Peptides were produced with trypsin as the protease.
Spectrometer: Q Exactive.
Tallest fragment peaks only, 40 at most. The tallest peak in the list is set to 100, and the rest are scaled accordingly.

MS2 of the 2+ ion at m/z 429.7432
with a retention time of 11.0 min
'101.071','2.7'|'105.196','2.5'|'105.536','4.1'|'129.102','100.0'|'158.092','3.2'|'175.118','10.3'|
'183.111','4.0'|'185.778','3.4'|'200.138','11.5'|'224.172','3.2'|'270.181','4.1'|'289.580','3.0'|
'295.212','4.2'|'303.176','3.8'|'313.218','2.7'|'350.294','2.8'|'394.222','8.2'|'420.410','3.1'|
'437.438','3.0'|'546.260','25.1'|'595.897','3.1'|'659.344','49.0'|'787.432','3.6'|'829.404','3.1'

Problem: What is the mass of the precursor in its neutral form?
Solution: First m/z − 1.00728, then × 2: 857.472 Da.

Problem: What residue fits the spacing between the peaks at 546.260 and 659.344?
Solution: Measured gap 113.084 versus residue mass 113.084: a match to leucine or isoleucine (L/I).

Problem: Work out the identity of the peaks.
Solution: {"y_5": 659.344, "y_4": 546.260, "b_2": 200.138, "y_1": 175.118, "y_6++": 394.222, "b_3-H2O": 295.212, "b_2-NH3": 183.111, "y_2": 303.176, "y_6": 787.432, "y_1-NH3": 158.092, "imm Q": 101.071, "b_3": 313.218}

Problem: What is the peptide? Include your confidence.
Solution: AKLDQQR, probability 99%

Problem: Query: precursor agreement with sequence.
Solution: The calculated m/z is 429.7432, so the error is -0.1 ppm.

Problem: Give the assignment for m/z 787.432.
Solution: m/z 787.432 corresponds to y_6, i.e. the last 6 residues (KLDQQR), charge 1+.

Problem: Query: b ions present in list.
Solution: b2 and b3.